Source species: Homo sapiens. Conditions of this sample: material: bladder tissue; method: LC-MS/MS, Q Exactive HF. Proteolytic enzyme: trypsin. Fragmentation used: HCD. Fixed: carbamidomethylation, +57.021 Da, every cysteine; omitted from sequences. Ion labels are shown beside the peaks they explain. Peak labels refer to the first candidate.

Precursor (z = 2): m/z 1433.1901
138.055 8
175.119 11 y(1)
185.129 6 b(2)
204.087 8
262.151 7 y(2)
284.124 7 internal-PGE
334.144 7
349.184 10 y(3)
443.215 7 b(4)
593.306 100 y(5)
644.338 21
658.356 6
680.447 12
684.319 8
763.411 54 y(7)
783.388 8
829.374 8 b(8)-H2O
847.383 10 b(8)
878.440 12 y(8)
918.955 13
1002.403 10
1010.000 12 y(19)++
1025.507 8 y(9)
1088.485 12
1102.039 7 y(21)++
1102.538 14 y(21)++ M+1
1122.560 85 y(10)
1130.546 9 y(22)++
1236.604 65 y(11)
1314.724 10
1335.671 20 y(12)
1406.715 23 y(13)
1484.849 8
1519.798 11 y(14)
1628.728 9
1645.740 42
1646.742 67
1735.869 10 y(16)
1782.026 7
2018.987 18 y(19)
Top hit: LAEEYGPSPGESELAVNPFDGLPFSSR
Posterior probability: 99%
Modified residues: none
Molecular formula: C128H189N31O44
Calculated monoisotopic mass: 2864.3505 Da
Bond coverage: 18 of 26
Protein's organism: Homo sapiens
Precursor neutral mass: 2864.366 Da
Order taken from the database: L1-A2, P7-S8, P9-E11, S12-E13, G21-L22, P23-F24